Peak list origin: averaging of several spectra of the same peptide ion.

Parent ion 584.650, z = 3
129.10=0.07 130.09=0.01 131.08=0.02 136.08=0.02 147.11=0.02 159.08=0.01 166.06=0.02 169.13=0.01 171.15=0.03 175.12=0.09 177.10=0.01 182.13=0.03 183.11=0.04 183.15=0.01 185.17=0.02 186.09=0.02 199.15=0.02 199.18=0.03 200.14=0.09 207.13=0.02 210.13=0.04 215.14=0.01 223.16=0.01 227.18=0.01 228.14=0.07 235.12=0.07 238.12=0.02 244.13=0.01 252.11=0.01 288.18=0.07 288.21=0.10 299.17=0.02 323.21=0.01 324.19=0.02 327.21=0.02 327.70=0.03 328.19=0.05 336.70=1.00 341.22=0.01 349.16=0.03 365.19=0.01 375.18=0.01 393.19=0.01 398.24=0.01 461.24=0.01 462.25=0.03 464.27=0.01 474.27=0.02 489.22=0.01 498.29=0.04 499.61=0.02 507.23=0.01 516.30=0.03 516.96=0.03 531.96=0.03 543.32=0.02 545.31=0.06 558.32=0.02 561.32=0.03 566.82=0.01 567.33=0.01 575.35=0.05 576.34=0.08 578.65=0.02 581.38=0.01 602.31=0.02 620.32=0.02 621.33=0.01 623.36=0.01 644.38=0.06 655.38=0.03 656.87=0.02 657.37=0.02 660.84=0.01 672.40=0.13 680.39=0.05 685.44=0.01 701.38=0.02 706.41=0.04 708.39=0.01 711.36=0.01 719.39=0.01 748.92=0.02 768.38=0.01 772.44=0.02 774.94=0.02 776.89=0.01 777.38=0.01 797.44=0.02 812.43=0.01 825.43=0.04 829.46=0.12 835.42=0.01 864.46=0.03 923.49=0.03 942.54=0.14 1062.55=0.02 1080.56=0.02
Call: GTPHNIVFVDPPFRR (confidence 0.99)
Matched intensity: 58% | Backbone bonds with an ion: 10 of 14 | From protein: Ribosomal RNA small subunit methyltransferase D (rsmD, P0ADX9) | Protein positions: 118-132 | Protein's organism: Escherichia coli | Order taken from the database: G1-T2, F8-D10, P12-F13
Peak assignments:
y1	175.12
y4	575.35
y4^2+	288.18
y5	672.40
y5^2+	336.70
y9^2+	566.82
y10^2+	623.36
y11^2+	680.39
y12^2+	748.92
y12^3+	499.61
y13^2+	797.44
y13^3+	531.96
b2	159.08
b4	393.19
b5	507.23
b6	620.32
b7	719.39
b10	1080.56
b13^2+	711.36
y4-NH3	558.32
y5-NH3^2+	328.19
b3-H2O	238.12
b4-H2O	375.18
b5-H2O	489.22
b6-H2O	602.31
b7-H2O	701.38
b10-H2O	1062.55
a2	131.08
a3	228.14
a4	365.19
precursor-H2O^3+	578.65
internal PH-CO	207.13
internal PH	235.12
internal HN	252.11
internal NIV	327.21
internal PHN	349.16
internal VFVD	461.24
internal PHNI	462.25
internal HNIV	464.27
internal NIVF	474.27
internal PPFR	498.29
internal PHNIV	561.32
internal PHNIVF	708.39
y9^2+ isotope	567.33

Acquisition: The sample derives from Escherichia coli. Frag. method: HCD.